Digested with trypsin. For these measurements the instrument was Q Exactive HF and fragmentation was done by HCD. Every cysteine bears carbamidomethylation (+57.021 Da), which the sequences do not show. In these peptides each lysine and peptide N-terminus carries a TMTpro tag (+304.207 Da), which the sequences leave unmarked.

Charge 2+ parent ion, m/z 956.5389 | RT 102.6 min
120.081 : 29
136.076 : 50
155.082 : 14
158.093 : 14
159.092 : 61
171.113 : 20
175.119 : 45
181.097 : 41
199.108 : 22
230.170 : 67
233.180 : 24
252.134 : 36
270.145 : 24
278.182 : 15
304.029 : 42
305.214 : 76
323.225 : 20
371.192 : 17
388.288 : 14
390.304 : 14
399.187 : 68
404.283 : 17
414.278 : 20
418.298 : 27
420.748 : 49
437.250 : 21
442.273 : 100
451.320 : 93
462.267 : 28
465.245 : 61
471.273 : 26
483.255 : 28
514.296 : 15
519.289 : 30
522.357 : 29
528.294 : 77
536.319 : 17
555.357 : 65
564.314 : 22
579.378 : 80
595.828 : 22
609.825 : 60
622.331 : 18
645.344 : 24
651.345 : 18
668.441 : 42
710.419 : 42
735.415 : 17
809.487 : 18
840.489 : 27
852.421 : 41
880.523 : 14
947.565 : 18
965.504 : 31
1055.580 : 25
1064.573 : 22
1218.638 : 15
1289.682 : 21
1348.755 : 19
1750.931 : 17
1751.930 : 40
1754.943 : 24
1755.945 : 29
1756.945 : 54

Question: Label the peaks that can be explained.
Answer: 175.119: y1; 622.331: y5; 735.415: y6; 947.565: y8; 1348.755: y12; 465.245: b1; 564.314: b2; 651.345: b3; 852.421: b5; 965.504: b6; 1064.573: b7; 158.093: y1-NH3; 437.250: a1; 536.319: a2; 120.081: imm(F); 305.214: cleaved tag

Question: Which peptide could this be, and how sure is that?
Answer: CVSSNIVLLTQAFR
Confidence in the match: firm
Competing matches: none

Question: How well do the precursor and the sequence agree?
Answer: theoretical_mz=956.5359; error=+3.1 ppm.

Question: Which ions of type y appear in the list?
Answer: y1, y5, y6, y8 and y12.